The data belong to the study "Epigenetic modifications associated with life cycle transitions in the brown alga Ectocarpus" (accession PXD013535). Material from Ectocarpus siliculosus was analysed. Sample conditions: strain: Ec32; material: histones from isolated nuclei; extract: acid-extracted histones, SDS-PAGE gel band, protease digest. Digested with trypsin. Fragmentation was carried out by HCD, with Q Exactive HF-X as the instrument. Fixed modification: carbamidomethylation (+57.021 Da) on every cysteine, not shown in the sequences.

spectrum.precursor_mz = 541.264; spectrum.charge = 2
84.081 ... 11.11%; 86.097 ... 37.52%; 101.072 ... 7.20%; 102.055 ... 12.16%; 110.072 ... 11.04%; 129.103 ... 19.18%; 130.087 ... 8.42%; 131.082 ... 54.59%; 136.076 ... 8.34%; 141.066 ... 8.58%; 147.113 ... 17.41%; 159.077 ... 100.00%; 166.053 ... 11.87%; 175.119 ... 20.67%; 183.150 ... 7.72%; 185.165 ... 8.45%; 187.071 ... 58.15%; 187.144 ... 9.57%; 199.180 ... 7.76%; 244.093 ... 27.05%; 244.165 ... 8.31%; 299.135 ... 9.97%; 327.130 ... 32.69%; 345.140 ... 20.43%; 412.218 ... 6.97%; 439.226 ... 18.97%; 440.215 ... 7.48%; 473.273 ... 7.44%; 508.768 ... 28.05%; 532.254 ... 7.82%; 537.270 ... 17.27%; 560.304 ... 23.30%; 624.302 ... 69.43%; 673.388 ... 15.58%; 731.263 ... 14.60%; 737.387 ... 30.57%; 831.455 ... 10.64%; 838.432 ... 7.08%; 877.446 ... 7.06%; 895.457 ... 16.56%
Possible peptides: {"DAGTISGM[+15.9949]SVK": 0.99}
Mods: oxidation on M8
Elemental formula: C43H76N12O18S
Theoretical neutral mass: 1080.5121 Da
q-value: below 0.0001
Protein: Molecular chaperones GRP78/BiP/KAR2, HSP70 superfamily (HSP, D7FQC8)
Position in protein: 187-197
Protein's organism: Ectocarpus siliculosus
Residues the ladder does not order: D1-A2, G7-V10
Ion assignments:
| m/z | ion |
|---|---|
| 84.081 | imm(K-NH3) |
| 86.097 | imm(L/I) |
| 129.103 | y1-H2O |
| 130.087 | y1-NH3 |
| 147.113 | y1 |
| 159.077 | a2 |
| 187.071 | b2 |
| 244.093 | b3 |
| 327.130 | b4-H2O |
| 345.140 | b4 |
| 439.226 | y9-H2O++ |
| 440.215 | b5-H2O |
| 473.273 | y5-CH4SO |
| 532.254 | p-H2O++ |
| 537.270 | y5 |
| 560.304 | y6-CH4SO |
| 624.302 | y6 |
| 673.388 | y7-CH4SO |
| 737.387 | y7 |
| 831.455 | y9-CH4SO |
| 838.432 | y8 |
| 877.446 | y9-H2O |
| 895.457 | y9 |